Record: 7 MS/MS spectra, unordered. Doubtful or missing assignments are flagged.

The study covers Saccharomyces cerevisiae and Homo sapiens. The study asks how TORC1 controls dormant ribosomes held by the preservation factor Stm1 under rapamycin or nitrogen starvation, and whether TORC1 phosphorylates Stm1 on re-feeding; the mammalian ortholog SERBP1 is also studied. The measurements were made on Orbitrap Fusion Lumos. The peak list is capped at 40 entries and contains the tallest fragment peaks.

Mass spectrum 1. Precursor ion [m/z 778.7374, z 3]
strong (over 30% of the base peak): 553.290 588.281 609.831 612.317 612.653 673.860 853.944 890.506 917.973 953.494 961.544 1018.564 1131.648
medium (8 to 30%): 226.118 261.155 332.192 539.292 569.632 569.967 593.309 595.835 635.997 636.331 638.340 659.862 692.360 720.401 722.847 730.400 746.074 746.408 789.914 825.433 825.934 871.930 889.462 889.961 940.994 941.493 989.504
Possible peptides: not identified
Neutral mass: 2333.190 Da

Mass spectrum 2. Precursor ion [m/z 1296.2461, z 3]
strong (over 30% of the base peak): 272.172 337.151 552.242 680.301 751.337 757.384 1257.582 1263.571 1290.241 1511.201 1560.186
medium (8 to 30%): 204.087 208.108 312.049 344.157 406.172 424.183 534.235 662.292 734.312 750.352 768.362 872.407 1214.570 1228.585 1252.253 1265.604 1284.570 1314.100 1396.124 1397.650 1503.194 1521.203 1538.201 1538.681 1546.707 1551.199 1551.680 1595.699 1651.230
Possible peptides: none found
Neutral mass: 3885.716 Da

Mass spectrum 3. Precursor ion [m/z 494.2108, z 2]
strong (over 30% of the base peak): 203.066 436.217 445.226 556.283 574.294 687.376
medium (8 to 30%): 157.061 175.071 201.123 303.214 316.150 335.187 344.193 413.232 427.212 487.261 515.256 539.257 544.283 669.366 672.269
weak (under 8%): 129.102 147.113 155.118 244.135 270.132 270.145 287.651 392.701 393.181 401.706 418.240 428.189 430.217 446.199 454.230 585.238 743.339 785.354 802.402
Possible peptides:
* SDLSS(+79.97)DRK (confidence 99%)
Theoretical neutral mass: 986.4070 Da
Neutral mass: 986.407 Da
Order not shown by the fragments: S1-D2
Peak assignments:
574.294	y5-H3PO4
445.226	p-H3PO4(2+)
203.066	b2
687.376	y6-H3PO4
175.071	a2
487.261	y4-H3PO4
303.214	y2
316.150	b3
344.193	y6-H3PO4(2+)
672.269	y5
201.123	int. LS
418.240	y3
244.135	y4-H3PO4(2+)
393.181	y6(2+)
287.651	y5-H3PO4(2+)
129.102	y1-H2O
785.354	y6
585.238	y4
147.113	y1
401.706	y7-H3PO4(2+)
802.402	y7-H3PO4

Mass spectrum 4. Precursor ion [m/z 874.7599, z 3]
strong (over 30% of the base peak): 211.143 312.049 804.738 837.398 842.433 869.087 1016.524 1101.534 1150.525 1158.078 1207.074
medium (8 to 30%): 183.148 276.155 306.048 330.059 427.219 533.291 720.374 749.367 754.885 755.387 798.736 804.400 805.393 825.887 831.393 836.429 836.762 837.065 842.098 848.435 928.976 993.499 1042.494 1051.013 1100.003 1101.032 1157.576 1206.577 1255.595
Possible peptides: no confident match
Neutral mass: 2621.258 Da

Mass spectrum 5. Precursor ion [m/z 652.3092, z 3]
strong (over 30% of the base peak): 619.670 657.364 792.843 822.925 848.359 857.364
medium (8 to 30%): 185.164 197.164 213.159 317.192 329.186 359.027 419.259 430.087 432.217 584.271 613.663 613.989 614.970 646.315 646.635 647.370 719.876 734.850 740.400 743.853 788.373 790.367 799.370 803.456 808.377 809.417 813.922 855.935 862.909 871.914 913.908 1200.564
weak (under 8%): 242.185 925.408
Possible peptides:
* KIEGGSTDIEST(+79.97)PKDAAR (confidence 80%)
* KIEGGSTDIES(+79.97)TPKDAAR (confidence 15%)
The peaks do not settle the modification site.
Neutral mass: 1953.906 Da
Peak assignments, assuming the first:
857.364	y16(2+)
657.364	y6
792.843	y15(2+)
848.359	y16-H2O(2+)
329.186	y6(2+)
646.635	p-NH3(3+)
913.908	y17(2+)
788.373	b8
808.377	y16-H3PO4(2+)
317.192	y3
432.217	y4
584.271	y10(2+)
1200.564	b12-H3PO4
740.400	y7-H3PO4
743.853	y15-H3PO4(2+)
242.185	b2
925.408	y8

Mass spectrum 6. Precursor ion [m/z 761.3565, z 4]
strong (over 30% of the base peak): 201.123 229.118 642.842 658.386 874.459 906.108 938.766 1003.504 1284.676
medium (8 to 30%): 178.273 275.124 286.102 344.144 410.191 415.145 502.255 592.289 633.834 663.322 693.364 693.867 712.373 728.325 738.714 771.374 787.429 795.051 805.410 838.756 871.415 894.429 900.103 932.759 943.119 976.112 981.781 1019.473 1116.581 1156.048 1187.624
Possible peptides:
* VEDSTEAATEKLS(+79.97)SETPALESEGPQTKK (confidence 35%)
* VEDSTEAATEKLSS(+79.97)ETPALESEGPQTKK (confidence 25%)
* VEDSTEAAT(+79.97)EKLSSETPALESEGPQTKK (confidence 15%)
* VEDS(+79.97)TEAATEKLSSETPALESEGPQTKK (confidence 10%)
The peaks do not settle the modification site.
Neutral mass: 3041.397 Da
Peak assignments, assuming the first:
642.842	y12(2+)
229.118	b2
1003.504	y9
874.459	y8
1284.676	y12
938.766	y26(3+)
658.386	y6
981.781	y27(3+)
1116.581	y10
871.415	y24(3+)
344.144	b3
787.429	y7
1156.048	y21(2+)
1187.624	y11
693.867	y13(2+) iso1
693.364	y13(2+)
633.834	y12-H2O(2+)
502.255	y9(2+)

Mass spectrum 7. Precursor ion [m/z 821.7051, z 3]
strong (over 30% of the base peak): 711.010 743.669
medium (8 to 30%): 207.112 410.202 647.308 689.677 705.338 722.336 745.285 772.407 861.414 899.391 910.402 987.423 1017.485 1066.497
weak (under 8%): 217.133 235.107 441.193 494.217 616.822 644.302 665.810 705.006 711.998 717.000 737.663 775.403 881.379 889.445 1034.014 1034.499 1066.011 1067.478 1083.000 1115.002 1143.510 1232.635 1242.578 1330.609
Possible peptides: not identified
Neutral mass: 2462.093 Da